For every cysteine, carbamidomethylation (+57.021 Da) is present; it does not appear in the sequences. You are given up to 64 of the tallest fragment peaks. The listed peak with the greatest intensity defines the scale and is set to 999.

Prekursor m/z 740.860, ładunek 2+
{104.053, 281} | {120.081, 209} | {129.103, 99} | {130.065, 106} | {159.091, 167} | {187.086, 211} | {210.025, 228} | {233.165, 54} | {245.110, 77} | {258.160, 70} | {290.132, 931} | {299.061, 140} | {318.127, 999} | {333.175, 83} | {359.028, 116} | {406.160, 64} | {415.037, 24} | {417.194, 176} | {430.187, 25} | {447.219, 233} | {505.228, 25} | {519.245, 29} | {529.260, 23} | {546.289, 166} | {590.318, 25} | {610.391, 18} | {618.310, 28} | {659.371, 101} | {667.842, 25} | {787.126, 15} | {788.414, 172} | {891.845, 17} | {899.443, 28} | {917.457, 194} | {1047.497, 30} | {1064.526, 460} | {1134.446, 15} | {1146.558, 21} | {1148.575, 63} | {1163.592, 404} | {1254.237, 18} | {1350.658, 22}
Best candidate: MWVFEEIVNGEK
Confidence in the match: 99%
Theoretical neutral mass: 1479.7068 Da | Intensity explained: 79% | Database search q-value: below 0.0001 | Organism: Caenorhabditis elegans | Order not shown by the fragments: M1-W2, G10-K12
Peak labels:
333.175 → y3
447.219 → y4
546.289 → y5
659.371 → y6
788.414 → y7
917.457 → y8
1064.526 → y9
1163.592 → y10
318.127 → b2
417.194 → b3
129.103 → y1-18
529.260 → y5-17
899.443 → y8-18
1047.497 → y9-17
1146.558 → y10-17
290.132 → a2
406.160 → internal FEE
505.228 → internal VFEE
519.245 → internal FEEI
104.053 → immonium M
120.081 → immonium F
159.091 → immonium W

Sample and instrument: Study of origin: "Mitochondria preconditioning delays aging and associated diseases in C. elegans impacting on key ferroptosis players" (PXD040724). organism=Caenorhabditis elegans. Conditions of this sample: material: whole worms; extract: tryptic digest of worm lysate. enzyme=trypsin. The experiment used Q Exactive as its mass spectrometer.